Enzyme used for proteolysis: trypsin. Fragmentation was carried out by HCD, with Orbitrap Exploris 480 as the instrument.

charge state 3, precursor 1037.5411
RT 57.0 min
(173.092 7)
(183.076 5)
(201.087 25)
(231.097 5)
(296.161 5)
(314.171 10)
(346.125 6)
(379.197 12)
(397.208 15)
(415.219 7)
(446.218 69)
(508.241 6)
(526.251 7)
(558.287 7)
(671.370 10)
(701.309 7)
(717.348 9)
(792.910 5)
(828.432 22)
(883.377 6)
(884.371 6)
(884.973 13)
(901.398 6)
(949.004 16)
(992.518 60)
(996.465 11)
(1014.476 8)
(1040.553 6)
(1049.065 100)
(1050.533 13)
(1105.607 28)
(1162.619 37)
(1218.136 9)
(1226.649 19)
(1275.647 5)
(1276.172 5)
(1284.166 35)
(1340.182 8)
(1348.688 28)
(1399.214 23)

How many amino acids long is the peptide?
Number of residues: 28.

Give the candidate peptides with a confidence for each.
EALTEDQNILSQIAQDLIAIVDRDPACR
Certainty: 90%
Next best: none

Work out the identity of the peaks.
173.092: a2
183.076: b2-H2O
201.087: b2
231.097: TE internal
296.161: b3-H2O
314.171: b3
346.125: TED internal
397.208: b4-H2O
415.219: b4
446.218: y4
526.251: b5-H2O
558.287: y10²⁺
671.370: y12²⁺
717.348: y6
792.910: y14²⁺
828.432: y15²⁺
883.377: b8-H2O
884.371: b8-NH3
884.973: y16²⁺
901.398: b8
949.004: y17²⁺
992.518: y18²⁺
996.465: b9-H2O
1014.476: b9
1040.553: y19-NH3²⁺
1049.065: y19²⁺
1105.607: y20²⁺
1162.619: y21²⁺
1218.136: y22-NH3²⁺
1226.649: y22²⁺
1275.647: y23-NH3²⁺
1284.166: y23²⁺
1340.182: y24-NH3²⁺
1348.688: y24²⁺
1399.214: y25²⁺

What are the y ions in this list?
y4, y6, y10, y12, y14, y15, y16, y17, y18, y19, y20, y21, y22, y23, y24 and y25.

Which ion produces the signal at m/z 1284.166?
m/z 1284.166, ion y23²⁺, the last 23 residues (DQNILSQIAQDLIAIVDRDPACR), charge 2+.

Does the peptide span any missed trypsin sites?
Missed cleavage count: 1; located after R23.

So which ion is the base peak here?
For m/z 1049.065, the assignment is y19²⁺: the last 19 residues (LSQIAQDLIAIVDRDPACR), charge 2+.